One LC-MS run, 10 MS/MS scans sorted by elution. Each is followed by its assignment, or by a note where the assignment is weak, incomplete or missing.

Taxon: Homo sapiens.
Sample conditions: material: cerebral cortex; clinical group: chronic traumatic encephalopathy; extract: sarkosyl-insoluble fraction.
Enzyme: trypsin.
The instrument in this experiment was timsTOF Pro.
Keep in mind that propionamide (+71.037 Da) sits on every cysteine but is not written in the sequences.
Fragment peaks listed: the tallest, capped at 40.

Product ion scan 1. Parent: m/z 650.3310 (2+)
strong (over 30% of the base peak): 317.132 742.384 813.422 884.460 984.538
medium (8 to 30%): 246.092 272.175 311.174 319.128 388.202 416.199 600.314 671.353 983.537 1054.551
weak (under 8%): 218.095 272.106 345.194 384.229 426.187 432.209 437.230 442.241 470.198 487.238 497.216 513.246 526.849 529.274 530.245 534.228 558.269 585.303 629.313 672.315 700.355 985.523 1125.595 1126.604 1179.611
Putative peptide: CAAVAAAAAAGEPR, 0.99
PTMs: only the fixed ones
Calculated mass: 1298.6401 Da
Precursor error: +5.6 ppm
Protein's organism: Homo sapiens
Fragment ions:
ion	m/z
y10+	884.46
b3+	317.13
y9+	813.42
y8+	742.38
y6+	600.31
y7+	671.35
y2+	272.18
y12+	1054.55
b2+	246.09
a4+	388.20
b4+	416.20
y11+	983.54
b5+	487.24
b6+	558.27
y5+	529.27
b7+	629.31
b8+	700.36
y13+	1125.60
a2+	218.10

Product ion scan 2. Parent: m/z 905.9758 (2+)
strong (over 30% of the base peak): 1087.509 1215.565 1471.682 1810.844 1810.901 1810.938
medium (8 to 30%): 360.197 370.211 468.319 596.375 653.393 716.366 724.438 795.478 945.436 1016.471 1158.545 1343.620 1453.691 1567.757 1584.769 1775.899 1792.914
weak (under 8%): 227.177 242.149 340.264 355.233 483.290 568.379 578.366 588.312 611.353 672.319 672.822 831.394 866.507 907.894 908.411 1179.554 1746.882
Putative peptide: LLLQQGAAANDQDLQGR, 0.99
PTMs: none
Calculated mass: 1809.9333 Da
Precursor error: +2.1 ppm
Protein's organism: Homo sapiens
Fragment ions:
ion	m/z
prec+	1810.94
y10+	1087.51
y12+	1215.57
y14+	1471.68
b5+	596.38
y8+	945.44
y9+	1016.47
y13+	1343.62
y15+	1584.77
b4+	468.32
y11+	1158.55
b7+	724.44
y14-H2O+	1453.69
y15-NH3+	1567.76
y3+	360.20
b8+	795.48
b6+	653.39
y6+	716.37
LQQ internal	370.21
b9+	866.51
y7+	831.39
y5+	588.31
y13++ 13C	672.82
LQ internal	242.15
a5+	568.38
b3+	340.26
y13++	672.32
LLQQ internal	483.29
LLQ internal	355.23
b5-H2O+	578.37
b2+	227.18

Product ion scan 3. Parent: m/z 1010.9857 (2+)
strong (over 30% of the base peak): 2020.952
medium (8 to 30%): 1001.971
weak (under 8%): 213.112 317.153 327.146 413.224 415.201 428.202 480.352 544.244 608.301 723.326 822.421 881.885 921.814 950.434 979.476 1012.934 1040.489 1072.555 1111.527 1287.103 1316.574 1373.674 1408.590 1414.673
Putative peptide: TTTGTWAETHIVDSPNYK, 0.60; something else, 0.40
Fragment ions:
ion	m/z
prec+	2020.95
prec-H2O++	1001.97
y5+	608.30
y12+	1373.67
y6+	723.33
y9+	1072.56

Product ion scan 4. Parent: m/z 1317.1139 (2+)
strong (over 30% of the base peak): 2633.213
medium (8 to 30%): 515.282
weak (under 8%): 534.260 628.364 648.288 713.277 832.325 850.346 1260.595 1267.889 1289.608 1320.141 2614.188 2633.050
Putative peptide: DSVDSGSTTPNSPVSESALCIPSSPK, 0.60; something else, 0.40
Fragment ions:
ion	m/z
prec+	2633.21
y5+	515.28
b9-H2O+	832.33
b9+	850.35
y6+	628.36

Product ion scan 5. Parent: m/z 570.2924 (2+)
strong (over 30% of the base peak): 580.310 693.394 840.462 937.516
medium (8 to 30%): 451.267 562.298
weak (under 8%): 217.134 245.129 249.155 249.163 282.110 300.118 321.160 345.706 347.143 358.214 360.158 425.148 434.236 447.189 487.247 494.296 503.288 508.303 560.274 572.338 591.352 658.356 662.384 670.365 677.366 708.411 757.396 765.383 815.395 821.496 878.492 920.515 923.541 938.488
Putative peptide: SDPFLELYR, 0.99
PTMs: none
Calculated mass: 1138.5659 Da
Precursor error: +3.8 ppm
Protein's organism: Homo sapiens
Fragment ions:
ion	m/z
y5+	693.39
y7+	937.52
y6+	840.46
y4+	580.31
y3+	451.27
y4-H2O+	562.30
PF internal	245.13
PF-CO internal	217.13
b5+	560.27
FLEL internal	503.29
y3-NH3+	434.24
PFL internal	358.21
DPF internal	360.16
b4+	447.19
b3+	300.12
b3-H2O+	282.11
y2-NH3+	321.16

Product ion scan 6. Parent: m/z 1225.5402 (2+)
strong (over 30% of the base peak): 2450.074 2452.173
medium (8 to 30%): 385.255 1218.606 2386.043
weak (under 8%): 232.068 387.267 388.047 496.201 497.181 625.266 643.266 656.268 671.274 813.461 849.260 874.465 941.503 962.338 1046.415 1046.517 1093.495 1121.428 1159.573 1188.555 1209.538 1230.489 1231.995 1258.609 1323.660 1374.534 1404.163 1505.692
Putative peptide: TYTM[+15.9949]GTGFDMATSEEEQGIIPR, 0.80; TYTMGTGFDM[+15.9949]ATSEEEQGIIPR, 0.05
Positional isomers that this scan does not fully resolve.
Protein's organism: Homo sapiens
Fragment ions for the first candidate:
ion	m/z
prec+	2450.07
y3+	385.26
b6+	671.27
y8+	941.50
b10+	1121.43
y20++	1093.50
y11+	1258.61

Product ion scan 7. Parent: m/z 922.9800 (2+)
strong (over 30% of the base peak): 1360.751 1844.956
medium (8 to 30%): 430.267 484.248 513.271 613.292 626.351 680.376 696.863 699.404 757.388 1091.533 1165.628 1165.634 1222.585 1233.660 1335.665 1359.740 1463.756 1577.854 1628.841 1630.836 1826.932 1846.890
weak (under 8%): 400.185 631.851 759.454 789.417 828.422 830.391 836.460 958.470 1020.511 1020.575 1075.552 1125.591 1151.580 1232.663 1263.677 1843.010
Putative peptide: [+42.0106]-TAPCPPPPPDPQFVLR, 0.90
PTMs: acetylation on the N-terminus
Calculated mass: 1843.9291 Da
Precursor error: +8.9 ppm
Protein's organism: Homo sapiens
Fragment ions:
ion	m/z
y12++	680.38
y12+	1359.74
y14+	1630.84
y10+	1165.63
y6+	759.45
y11++	631.85

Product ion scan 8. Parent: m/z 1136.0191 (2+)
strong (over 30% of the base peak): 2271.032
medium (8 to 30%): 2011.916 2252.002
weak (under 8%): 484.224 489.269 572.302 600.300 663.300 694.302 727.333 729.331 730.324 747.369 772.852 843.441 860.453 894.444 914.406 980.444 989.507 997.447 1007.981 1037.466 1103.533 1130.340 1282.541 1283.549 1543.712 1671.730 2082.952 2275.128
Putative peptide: TSAPSGVFLENMGGPYCQWR, 0.99
PTMs: only the fixed ones
Calculated mass: 2270.0249 Da
Precursor error: -0.5 ppm
Protein's organism: Homo sapiens
Fragment ions:
ion	m/z
prec+	2271.03
y17+	2011.92
y8+	1037.47
y4+	663.30
b7+	600.30
b9+	860.45
y18+	2082.95
y13+	1671.73
b11+	1103.53
y7+	980.44
a7+	572.30
y15++	914.41
y10+	1282.54
b8+	747.37
b10+	989.51
VFLE internal	489.27
y17-H2O++	997.45

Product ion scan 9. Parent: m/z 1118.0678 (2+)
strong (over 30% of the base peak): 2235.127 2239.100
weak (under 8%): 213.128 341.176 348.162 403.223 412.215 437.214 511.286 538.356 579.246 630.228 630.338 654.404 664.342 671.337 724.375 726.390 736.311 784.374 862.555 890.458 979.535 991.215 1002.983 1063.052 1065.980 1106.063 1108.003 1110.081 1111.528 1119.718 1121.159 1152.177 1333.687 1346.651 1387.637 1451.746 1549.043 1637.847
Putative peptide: [+42.0106]-AVAGAVSGEPLVHWCTQQLR, 0.90
PTMs: acetylation on the N-terminus
Calculated mass: 2234.1266 Da
Precursor error: -2.5 ppm
Protein's organism: Homo sapiens
Fragment ions:
ion	m/z
prec+	2235.13
b5+	412.22
b4+	341.18
y11++	726.39
y18-H2O++	1002.98
b9+	784.37
y13+	1637.85
y11+	1451.75
b6+	511.29

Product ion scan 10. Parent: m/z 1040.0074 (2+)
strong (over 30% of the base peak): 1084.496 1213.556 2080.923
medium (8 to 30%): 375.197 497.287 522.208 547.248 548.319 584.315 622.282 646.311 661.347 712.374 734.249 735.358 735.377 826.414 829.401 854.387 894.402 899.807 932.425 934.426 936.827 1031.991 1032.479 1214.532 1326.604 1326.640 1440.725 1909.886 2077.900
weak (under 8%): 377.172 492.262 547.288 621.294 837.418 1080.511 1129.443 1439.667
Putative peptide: FSIEYLLEEENQSGPPAR, 0.90
PTMs: none
Calculated mass: 2077.9956 Da
Precursor error: +2.2 ppm
Protein's organism: Homo sapiens
Fragment ions:
ion	m/z
y11+	1213.56
y10+	1084.50
y5+	497.29
y8+	826.41
y7+	712.37
y6+	584.32
b6-H2O+	735.38
y12+	1326.64
b5-H2O+	622.28